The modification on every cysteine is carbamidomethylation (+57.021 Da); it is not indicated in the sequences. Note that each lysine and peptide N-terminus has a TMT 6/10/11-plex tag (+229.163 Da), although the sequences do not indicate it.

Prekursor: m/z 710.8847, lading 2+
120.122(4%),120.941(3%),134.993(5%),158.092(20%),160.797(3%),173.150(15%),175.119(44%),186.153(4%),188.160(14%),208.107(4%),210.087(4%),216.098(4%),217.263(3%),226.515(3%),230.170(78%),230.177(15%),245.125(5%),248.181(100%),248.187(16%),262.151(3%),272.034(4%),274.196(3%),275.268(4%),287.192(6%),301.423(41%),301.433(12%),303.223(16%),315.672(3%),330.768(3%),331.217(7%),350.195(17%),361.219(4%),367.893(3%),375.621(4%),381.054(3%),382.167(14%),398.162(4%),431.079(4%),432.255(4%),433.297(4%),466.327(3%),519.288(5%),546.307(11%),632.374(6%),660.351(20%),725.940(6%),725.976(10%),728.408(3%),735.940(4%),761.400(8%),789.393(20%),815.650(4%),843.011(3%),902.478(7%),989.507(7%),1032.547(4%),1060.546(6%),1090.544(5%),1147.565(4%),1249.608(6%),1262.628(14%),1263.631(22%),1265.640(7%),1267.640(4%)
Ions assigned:
- y1 +R, 175.119
- y2 +S, 262.151
- y3 +V, 361.219
- y4 +A, 432.255
- y5 +S, 519.288
- y6 +L, 632.374
- y10, 1090.544
- b1 +T, 331.217
- b3 +TN, 546.307
- b4 +N, 660.351
- b5 +E, 789.393
- b6 +L, 902.478
- b7 +S, 989.507
- b8 +A, 1060.546
- y1-NH3, 158.092
- y2-NH3, 245.125
- a1, 303.223
- a5, 761.400
- a8, 1032.547
- intact tag, 230.170
Interpretation: TTNNELSAVSR [almost certain]
Chemical formula: C55[13C]4H102N17[15N]O22 | Theoretical neutral mass: 1419.7521 Da | Error: +2.0 ppm | Matched intensity: 40% | Taxon: Mus musculus | Stretches of unproven order: T2-N3

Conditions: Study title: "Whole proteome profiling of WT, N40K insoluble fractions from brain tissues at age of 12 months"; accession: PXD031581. Origin (species): Mus musculus. Experimental condition: run type: fraction series; material: hippocampus; time: 12 months of age; extract: RIPA-insoluble fraction (8 M urea, 2% SDS); tmt mix: wild type and N40K transgenic; fraction: 28. Cleavage enzyme: trypsin. Fragmentation: HCD; instrument: Q Exactive HF.